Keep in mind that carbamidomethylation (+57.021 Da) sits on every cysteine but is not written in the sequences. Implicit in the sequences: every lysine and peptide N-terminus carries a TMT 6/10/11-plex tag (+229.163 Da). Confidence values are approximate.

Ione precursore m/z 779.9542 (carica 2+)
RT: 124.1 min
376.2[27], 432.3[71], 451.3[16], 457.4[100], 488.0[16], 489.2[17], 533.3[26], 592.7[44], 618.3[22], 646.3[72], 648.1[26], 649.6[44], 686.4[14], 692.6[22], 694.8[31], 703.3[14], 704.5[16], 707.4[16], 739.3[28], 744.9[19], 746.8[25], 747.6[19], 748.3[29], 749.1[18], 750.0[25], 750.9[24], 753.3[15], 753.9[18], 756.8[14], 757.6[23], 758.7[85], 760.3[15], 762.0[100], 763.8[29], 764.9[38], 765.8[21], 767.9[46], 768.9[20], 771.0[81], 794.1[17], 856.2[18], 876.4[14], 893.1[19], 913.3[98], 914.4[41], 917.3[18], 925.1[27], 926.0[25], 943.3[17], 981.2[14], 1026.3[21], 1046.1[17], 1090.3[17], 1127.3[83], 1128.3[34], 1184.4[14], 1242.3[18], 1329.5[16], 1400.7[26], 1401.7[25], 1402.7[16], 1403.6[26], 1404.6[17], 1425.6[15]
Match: SN(deam)TLPISLQSIR - secure
Chemical formula: C65[13C]4H120N17[15N]O22
Theoretical neutral mass: 1557.8929 Da
Matched intensity: 36%
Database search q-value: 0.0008
Organism: Homo sapiens
Neutral mass: 1557.894 Da
Order taken from the database: S1-N2, P5-I6, L8-R12
Ion assignments: 703.3 is y6, 913.3 is y8, 457.4 is y8^2, 1026.3 is y9, 1127.3 is y10, 432.3 is b2, 533.3 is b3, 646.3 is b4, 943.3 is b7, 686.4 is y6-17, 618.3 is a4, 771.0 is precursor-18^2, 914.4 is y8 isotope, 1128.3 is y10 isotope

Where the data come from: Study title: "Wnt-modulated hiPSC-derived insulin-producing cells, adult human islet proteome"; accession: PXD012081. Organism: Homo sapiens. Recorded for this sample: run type: fraction series; material: hiPSC-derived pancreatic endocrine cells and adult pancreatic islets (mixed in TMT pool); extract: basic pH reversed-phase peptide fraction. The digestion used trypsin. Measured on Orbitrap Fusion (CID). Expect fragment mass errors of up to 0.5 m/z.